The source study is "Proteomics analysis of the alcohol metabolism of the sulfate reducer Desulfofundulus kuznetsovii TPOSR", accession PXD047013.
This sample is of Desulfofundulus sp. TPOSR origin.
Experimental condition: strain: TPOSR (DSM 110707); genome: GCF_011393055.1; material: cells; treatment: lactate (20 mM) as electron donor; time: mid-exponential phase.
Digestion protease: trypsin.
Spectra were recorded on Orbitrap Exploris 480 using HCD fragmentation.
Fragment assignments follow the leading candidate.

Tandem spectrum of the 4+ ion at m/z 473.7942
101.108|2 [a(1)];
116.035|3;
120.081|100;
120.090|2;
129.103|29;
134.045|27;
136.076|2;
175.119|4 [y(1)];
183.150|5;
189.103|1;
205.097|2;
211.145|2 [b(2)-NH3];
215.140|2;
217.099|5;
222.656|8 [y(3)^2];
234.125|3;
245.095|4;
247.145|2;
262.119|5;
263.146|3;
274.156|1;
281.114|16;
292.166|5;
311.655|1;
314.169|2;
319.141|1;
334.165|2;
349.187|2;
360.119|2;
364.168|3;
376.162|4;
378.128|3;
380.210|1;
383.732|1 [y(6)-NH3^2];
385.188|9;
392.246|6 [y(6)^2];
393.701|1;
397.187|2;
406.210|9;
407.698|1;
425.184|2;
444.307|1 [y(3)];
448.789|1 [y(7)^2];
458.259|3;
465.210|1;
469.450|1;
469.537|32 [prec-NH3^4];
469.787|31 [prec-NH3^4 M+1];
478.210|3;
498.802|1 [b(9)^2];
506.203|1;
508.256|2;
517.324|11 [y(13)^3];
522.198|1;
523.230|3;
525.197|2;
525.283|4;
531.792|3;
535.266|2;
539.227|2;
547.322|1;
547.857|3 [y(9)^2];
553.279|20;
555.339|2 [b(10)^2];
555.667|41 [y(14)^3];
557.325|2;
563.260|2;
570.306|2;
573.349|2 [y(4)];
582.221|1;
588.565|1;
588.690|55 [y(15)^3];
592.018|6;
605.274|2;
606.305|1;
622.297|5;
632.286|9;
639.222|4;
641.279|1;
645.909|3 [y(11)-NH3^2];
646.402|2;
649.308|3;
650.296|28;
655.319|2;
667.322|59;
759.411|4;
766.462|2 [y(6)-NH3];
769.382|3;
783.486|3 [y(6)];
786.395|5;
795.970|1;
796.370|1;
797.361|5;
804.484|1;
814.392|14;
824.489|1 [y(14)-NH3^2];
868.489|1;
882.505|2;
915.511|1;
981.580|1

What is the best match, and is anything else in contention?
KVDELGRVVIPIELRR [firm, 99%]

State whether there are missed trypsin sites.
3, C-terminal to K1, R7 and R15.

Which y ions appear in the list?
y1, y3, y4, y6, y7, y9, y13, y14 and y15.

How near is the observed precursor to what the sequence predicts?
Using the theoretical m/z of 473.7915, one obtains an error of +5.8 ppm.

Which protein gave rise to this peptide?
AbrB/MazE/SpoVT family DNA-binding domain-containing protein (GFC01_10520, A0A6N7IT97, Desulfofundulus thermobenzoicus), residues 9 to 24; the same sequence is also encoded elsewhere (other genes: 1).